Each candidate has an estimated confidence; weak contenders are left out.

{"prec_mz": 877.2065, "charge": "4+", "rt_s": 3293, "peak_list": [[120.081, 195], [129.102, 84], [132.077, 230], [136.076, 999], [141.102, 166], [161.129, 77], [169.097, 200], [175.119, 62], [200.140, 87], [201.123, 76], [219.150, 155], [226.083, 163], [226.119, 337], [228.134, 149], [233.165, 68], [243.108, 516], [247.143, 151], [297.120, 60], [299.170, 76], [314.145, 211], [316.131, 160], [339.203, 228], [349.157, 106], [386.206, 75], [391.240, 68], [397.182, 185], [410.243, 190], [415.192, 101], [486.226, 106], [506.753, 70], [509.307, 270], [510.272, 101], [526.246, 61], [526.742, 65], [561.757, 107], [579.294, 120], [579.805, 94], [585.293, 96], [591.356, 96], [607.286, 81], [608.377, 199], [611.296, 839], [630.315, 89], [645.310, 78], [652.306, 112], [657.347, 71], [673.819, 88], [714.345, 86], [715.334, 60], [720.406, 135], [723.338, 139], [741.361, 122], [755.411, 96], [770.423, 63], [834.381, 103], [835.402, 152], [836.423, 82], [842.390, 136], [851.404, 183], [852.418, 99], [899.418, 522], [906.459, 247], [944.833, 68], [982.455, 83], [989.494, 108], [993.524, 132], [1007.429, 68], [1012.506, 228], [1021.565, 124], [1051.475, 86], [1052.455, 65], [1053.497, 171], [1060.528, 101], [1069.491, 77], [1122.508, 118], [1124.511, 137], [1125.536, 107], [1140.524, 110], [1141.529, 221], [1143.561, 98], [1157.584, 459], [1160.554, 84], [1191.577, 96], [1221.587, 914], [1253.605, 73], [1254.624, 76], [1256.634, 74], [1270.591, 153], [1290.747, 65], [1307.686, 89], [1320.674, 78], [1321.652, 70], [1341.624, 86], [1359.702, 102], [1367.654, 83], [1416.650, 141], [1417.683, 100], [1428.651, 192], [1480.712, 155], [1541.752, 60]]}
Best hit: NQATIFLGGPPLVKAATGEVISAEELGGAEVHC[Propionamide]R - likely, 75%
Ion assignments: 899.418 = y8, 243.108 = b2, 1012.506 = y9, 1141.529 = y10, 314.145 = b3, 120.081 = imm F, 1428.651 = y13, 397.182 = b4-H2O, 226.083 = b2-NH3, 1270.591 = y11, 228.134 = int(LGG), 1124.511 = y10-NH3, 842.390 = y7, 993.524 = y29+++, 349.157 = y5-NH3++, 486.226 = y3, 1359.702 = y27++, 510.272 = b5-H2O, 415.192 = b4, 585.293 = y4, 1341.624 = y12, 714.345 = y5, 836.423 = y24+++, 299.170 = int(LGGA), 657.347 = b6-H2O, 506.753 = y9++, 770.423 = b7-H2O, 175.119 = y1, 1541.752 = y14, 297.120 = b3-NH3

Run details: Species listed for the study: Legionella pneumophila subsp. pneumophila and Legionella pneumophila subsp. pneumophila str. Philadelphia 1. Recorded for this sample: strain: Philadelphia 1 (ATCC 33152); extract: StrepXT affinity purification, SDS-PAGE gel band. The peptides come from proteins digested with trypsin. Instrument used: Orbitrap Exploris 240.